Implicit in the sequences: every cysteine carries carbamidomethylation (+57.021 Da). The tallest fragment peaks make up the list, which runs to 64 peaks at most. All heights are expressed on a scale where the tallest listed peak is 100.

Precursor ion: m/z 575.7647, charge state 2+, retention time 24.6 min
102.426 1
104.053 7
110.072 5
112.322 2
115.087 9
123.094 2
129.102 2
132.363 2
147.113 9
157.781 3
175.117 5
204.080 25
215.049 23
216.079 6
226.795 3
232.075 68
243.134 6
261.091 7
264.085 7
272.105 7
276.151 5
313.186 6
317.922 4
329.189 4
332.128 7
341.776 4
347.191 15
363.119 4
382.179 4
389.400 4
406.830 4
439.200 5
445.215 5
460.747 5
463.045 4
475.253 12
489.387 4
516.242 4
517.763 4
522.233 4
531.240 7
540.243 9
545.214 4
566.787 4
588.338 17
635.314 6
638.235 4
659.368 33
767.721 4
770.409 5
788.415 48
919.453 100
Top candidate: ACMEALQAEK
Chance of being right: 0.99
Not ruled out: n/a
Mods: only the fixed ones; Molecular formula: C46H79N13O17S2; Calculated mass: 1149.5158 Da; Precursor error: -0.9 ppm; Stretches of unproven order: none
Interpreted peaks: M immonium 104.053 | y(1)-H2O 129.102 | y(1) 147.113 | a(2) 204.080 | b(2) 232.075 | internal ME 261.091 | y(2) 276.151 | internal ALQ 313.186 | internal MEA 332.128 | y(3) 347.191 | b(3) 363.119 | y(4) 475.253 | y(9)-H2O 2+ 531.240 | y(9) 2+ 540.243 | y(5) 588.338 | y(6) 659.368 | y(7)-H2O 770.409 | y(7) 788.415 | y(8) 919.453

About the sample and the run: The sample: run type: standard. Method used for fragmentation: HCD. The peptides are synthetic standards.